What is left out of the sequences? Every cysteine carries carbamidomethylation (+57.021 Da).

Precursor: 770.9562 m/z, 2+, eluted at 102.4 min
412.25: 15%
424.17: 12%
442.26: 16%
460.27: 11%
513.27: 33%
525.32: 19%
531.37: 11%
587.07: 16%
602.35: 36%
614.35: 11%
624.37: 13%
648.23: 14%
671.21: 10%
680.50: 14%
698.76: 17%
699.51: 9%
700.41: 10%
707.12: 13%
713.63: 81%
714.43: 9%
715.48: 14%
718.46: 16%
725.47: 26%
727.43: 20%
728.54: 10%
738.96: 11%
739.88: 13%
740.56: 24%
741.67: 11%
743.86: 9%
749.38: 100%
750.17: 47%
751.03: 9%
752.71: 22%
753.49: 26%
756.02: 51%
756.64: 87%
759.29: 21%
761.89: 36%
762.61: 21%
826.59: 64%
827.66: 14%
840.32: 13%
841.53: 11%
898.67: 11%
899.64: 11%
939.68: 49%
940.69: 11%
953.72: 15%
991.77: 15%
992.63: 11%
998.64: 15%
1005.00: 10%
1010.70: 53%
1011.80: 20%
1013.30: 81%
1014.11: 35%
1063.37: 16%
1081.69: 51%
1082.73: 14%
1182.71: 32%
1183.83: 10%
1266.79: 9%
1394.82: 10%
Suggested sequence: [Carbamyl]-TTLTAAITTVLHKK
Posterior probability: 80%
Alternatives: other (20%)
Peak labels: 412.25 (y3), 442.26 (b4-H2O), 460.27 (b4), 513.27 (b5-H2O), 525.32 (y4), 531.37 (b5), 602.35 (b6), 624.37 (y5), 715.48 (b7), 725.47 (y6), 761.89 (precursor-H2O²⁺), 826.59 (y7), 827.66 (y7 iso1), 939.68 (y8), 940.69 (y8 iso1), 998.64 (b10-H2O), 1010.70 (y9), 1011.80 (y9 iso1), 1081.69 (y10), 1082.73 (y10 iso1), 1182.71 (y11), 1183.83 (y11 iso1), 1266.79 (b12), 1394.82 (b13)

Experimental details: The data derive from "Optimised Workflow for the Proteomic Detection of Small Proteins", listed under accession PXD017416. The biological material was derived from Bacillus subtilis subsp. subtilis str. 168. Sample details: strain: 168 trp+; material: cells; extract: Lys-C digest; method: LTQ Orbitrap Elite, CID. Which fragmentation method? CID. The fragment scans are low resolution (about ±0.5 m/z).